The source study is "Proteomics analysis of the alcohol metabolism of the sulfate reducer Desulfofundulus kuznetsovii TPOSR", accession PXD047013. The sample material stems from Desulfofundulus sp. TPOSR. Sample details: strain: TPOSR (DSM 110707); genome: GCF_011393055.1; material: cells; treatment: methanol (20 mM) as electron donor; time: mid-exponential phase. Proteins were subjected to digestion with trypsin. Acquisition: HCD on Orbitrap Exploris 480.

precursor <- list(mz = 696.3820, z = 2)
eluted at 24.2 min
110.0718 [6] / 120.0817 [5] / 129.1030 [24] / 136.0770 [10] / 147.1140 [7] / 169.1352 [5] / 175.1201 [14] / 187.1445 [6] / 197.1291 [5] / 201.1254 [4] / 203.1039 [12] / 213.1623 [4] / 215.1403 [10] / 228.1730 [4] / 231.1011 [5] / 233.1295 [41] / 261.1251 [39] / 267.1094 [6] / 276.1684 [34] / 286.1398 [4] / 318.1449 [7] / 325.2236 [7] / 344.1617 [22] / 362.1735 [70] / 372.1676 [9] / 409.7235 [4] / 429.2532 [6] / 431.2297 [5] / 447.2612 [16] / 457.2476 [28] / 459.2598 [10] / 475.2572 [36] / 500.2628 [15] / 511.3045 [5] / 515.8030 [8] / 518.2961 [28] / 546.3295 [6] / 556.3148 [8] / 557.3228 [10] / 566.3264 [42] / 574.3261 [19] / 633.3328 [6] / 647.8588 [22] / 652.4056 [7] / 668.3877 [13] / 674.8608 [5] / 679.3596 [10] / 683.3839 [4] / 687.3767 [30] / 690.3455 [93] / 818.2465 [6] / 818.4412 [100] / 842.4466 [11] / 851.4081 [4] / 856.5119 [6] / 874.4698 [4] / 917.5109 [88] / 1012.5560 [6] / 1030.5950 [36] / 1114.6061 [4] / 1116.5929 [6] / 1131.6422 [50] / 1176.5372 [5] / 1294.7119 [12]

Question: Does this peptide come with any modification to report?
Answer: No modification to report.

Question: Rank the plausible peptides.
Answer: PYTIVKGDLETR
Assignment confidence: 0.99

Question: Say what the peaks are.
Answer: y7 at 818.4412 | y6 at 690.3455 | y8 at 917.5109 | b3 at 362.1735 | y10 at 1131.6422 | y10 2+ at 566.3264 | a2 at 233.1295 | b2 at 261.1251 | y9 at 1030.5950 | b4 at 475.2572 | y2 at 276.1684 | prec-H2O 2+ at 687.3767 | b4-H2O at 457.2476 | y4 at 518.2961 | b3-H2O at 344.1617 | y11 2+ at 647.8588 | b5 at 574.3261 | a4 at 447.2612 | y1 at 175.1201 | y11 at 1294.7119 | internal ET-CO at 203.1039 | internal TI at 215.1403 | imm. Y at 136.0770 | y10-H2O 2+ at 557.3228 | y8 2+ at 459.2598 | b5-H2O at 556.3148 | y9 2+ at 515.8030 | internal TI-CO at 187.1445 | b10 at 1116.5929 | a5 at 546.3295 | internal ET at 231.1011 | internal TI-H2O at 197.1291 | b8 at 874.4698 | y10-NH3 at 1114.6061 | internal IV at 213.1623 | internal GDL at 286.1398 | y7 2+ at 409.7235 | internal VK at 228.1730

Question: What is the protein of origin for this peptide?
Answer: AAA domain-containing protein (SAMN02745219_02353, A0A1M6IJX8, Desulfofundulus thermosubterraneus), residues 164 to 175.

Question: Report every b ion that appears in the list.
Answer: b2, b3, b4, b5, b8 and b10.

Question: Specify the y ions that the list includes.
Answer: y1, y2, y4, y6, y7, y8, y9, y10 and y11.